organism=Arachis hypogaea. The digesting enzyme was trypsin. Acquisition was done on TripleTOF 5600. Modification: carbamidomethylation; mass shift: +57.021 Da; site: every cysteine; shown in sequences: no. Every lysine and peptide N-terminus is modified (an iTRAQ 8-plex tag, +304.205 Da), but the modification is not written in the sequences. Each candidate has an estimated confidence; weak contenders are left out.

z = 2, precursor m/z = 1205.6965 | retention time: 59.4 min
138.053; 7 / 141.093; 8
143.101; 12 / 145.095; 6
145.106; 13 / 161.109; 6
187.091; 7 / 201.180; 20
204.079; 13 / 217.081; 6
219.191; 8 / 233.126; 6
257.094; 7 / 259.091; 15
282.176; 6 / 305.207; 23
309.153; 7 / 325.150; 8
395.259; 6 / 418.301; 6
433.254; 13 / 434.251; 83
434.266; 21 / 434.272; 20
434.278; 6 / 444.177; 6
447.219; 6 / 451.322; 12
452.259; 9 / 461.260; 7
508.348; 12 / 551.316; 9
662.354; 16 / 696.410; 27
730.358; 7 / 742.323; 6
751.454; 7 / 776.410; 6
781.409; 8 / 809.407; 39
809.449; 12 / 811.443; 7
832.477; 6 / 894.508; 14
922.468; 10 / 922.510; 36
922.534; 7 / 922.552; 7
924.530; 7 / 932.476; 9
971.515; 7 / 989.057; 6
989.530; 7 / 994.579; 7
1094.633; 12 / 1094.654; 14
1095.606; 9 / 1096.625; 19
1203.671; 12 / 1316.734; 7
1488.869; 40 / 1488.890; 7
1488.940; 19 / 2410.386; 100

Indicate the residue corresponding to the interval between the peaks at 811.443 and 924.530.
That is a gap of 113.087, so it matches leucine or isoleucine (L/I) (residue mass 113.084).

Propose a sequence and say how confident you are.
EPMFIPIALGLLDSTGK, probability 0.99

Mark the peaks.
b1 (434.25), y1 (451.32), y2 (508.35), b3 (662.35), y4 (696.41), b4 (809.41), y5 (811.44), a5 (894.51), b5 (922.51), y6 (924.53), y16++ (989.06), y8 (1094.63), b8 (1203.67), b9 (1316.73), y12 (1488.89), precursor (2410.39)

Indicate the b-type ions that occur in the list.
b1, b3, b4, b5, b8 and b9.

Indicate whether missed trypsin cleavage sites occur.
There are none.

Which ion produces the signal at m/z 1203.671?
Peak at m/z 1203.671, assigned b8: the first 8 residues (EPMFIPIA), charge 1+.